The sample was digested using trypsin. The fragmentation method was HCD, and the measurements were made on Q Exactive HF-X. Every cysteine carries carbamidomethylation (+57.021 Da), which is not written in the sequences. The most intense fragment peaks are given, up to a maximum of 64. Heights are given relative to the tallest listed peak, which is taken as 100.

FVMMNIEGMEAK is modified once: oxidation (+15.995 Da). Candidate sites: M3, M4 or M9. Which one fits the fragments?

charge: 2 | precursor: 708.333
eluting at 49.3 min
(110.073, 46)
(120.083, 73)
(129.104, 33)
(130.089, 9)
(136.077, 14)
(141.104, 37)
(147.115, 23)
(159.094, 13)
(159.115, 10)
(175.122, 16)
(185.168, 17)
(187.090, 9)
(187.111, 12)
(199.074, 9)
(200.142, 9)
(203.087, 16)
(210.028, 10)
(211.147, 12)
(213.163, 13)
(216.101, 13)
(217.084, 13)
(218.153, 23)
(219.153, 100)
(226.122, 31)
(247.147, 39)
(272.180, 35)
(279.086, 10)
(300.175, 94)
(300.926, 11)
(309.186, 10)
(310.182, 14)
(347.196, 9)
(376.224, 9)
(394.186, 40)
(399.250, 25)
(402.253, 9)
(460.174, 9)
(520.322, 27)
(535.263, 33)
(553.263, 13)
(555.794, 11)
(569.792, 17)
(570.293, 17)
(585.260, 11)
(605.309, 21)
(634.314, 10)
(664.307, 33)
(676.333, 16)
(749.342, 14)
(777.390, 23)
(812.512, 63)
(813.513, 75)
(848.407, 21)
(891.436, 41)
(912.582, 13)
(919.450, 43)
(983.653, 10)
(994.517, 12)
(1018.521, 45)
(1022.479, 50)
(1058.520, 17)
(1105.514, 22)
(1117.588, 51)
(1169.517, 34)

M3 accounts for b3 at 394.186 and y9 at 1022.479, which M4 cannot do. Evidence: b3 at 394.186, y8 at 891.436 and y9 at 1022.479. Fits M3. Does not fit M9. Site assignment: M3 (FVM[Oxidation]MNIEGMEAK).

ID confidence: 99%
Assignments:
* 120.083 = imm. F
* 129.104 = y1-H2O
* 130.089 = y1-NH3
* 147.115 = y1
* 200.142 = y2-H2O
* 218.153 = y2
* 219.153 = a2
* 247.147 = b2
* 347.196 = y3
* 394.186 = b3
* 535.263 = y5
* 553.263 = y10-CH4SO++
* 585.260 = y10++
* 664.307 = y6
* 676.333 = precursor-CH4SO++
* 777.390 = y7
* 891.436 = y8
* 1022.479 = y9
* 1105.514 = y10-CH4SO
* 1169.517 = y10
Likely also present: IWVVAVDEETQK, charge 2, m/z 708.88; its peaks: b2 300.175, y3 376.224, y5 634.314, y6 749.342, y7 848.407, y8 919.450, y9 1018.521, y10 1117.588